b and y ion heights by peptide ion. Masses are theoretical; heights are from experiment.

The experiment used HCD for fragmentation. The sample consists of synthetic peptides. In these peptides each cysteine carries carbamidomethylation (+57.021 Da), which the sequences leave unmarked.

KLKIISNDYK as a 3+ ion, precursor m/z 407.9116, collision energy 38
147.113 | 708 "y1"
242.186 | 463 "b2"
310.176 | 1000 "y2"
370.281 | 122 "b3"
425.203 | 220 "y3"
483.365 | 98 "b4"
539.246 | 146 "y4"
626.278 | 463 "y5"
739.362 | 146 "y6"
852.446 | 73 "y7"

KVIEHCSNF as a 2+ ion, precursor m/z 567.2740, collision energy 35
166.086 | 950 "y1"
228.171 | 500 "b2"
280.129 | 600 "y2"
304.182 | 200 "b5²⁺"
341.255 | 400 "b3"
367.161 | 100 "y3"
384.197 | 500 "b6²⁺"
427.713 | 450 "b7²⁺"
470.297 | 250 "b4"
484.735 | 1000 "b8²⁺"
527.192 | 350 "y4"
607.356 | 850 "b5"
664.251 | 900 "y5"
767.387 | 300 "b6"
793.293 | 300 "y6"
854.419 | 250 "b7"
906.377 | 750 "y7"
968.462 | 200 "b8"
1005.446 | 400 "y8"

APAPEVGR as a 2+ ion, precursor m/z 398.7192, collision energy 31
169.097 | 540 "b2"
175.119 | 70 "y1"
232.140 | 40 "y2"
240.134 | 110 "b3"
279.156 | 470 "y5²⁺"
331.209 | 170 "y3"
363.201 | 80 "y7²⁺"
460.251 | 140 "y4"
557.304 | 1000 "y5"
628.341 | 470 "y6"
725.394 | 90 "y7"

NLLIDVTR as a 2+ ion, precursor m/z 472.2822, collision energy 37
175.119 | 270 "y1"
228.134 | 360 "b2"
276.167 | 70 "y2"
341.218 | 200 "b3"
375.235 | 670 "y3"
490.262 | 490 "y4"
603.346 | 820 "y5"
716.430 | 1000 "y6"
829.514 | 30 "y7"